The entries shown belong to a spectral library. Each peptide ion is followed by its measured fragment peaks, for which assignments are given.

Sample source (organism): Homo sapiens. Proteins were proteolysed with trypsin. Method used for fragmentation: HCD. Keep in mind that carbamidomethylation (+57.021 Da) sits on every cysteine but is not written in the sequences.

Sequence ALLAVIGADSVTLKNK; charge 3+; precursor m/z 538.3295
```text
moz:129.103, ab:7, ann:y1-H2O
moz:143.118, ab:10, ann:internal AV-CO
moz:147.113, ab:2, ann:y1
moz:149.045, ab:2
moz:157.134, ab:100, ann:a2
moz:167.056, ab:6
moz:171.113, ab:18, ann:internal AV
moz:185.129, ab:94, ann:b2
moz:185.165, ab:20, ann:internal VI-CO
moz:199.181, ab:5, ann:internal LL-CO
moz:213.160, ab:9, ann:internal VI
moz:227.176, ab:3, ann:internal LL
moz:239.175, ab:8
moz:253.192, ab:3
moz:256.165, ab:2
moz:261.156, ab:14, ann:y2
moz:270.180, ab:2, ann:internal VIG
moz:281.052, ab:3
moz:284.197, ab:34, ann:internal LAV
moz:298.182, ab:2
moz:298.213, ab:26, ann:b3
moz:299.062, ab:25
moz:301.059, ab:26
moz:341.219, ab:5, ann:internal AVIG
moz:341.257, ab:3, ann:a4
moz:355.235, ab:7
moz:357.177, ab:6, ann:internal IGAD
moz:369.250, ab:14, ann:b4
moz:369.290, ab:4
moz:389.250, ab:11, ann:y3
moz:397.282, ab:7, ann:internal LLAV
moz:415.035, ab:3
moz:416.037, ab:5
moz:417.035, ab:15
moz:423.296, ab:2
moz:440.321, ab:2, ann:a5
moz:452.761, ab:2, ann:y8²⁺
moz:468.320, ab:8, ann:b5
moz:488.276, ab:6, ann:y9²⁺
moz:502.337, ab:8, ann:y4
moz:505.108, ab:8
moz:506.105, ab:2
moz:508.284, ab:3
moz:516.789, ab:47, ann:y10²⁺
moz:520.227, ab:2
moz:564.326, ab:3, ann:y11-H2O²⁺
moz:564.825, ab:6
moz:573.332, ab:71, ann:y11²⁺
moz:603.382, ab:16, ann:y5
moz:622.865, ab:33, ann:y12²⁺
moz:626.311, ab:5
moz:658.385, ab:44, ann:y13²⁺
moz:702.450, ab:5, ann:y6
moz:706.919, ab:2
moz:714.925, ab:36, ann:y14²⁺
moz:789.484, ab:18, ann:y7
moz:886.470, ab:2
moz:904.512, ab:19, ann:y8
moz:975.556, ab:10, ann:y9
moz:976.548, ab:9
moz:1015.551, ab:6, ann:y10-NH3
moz:1032.571, ab:76, ann:y10
moz:1145.657, ab:22, ann:y11
moz:1245.722, ab:2
```
Match probability: 99%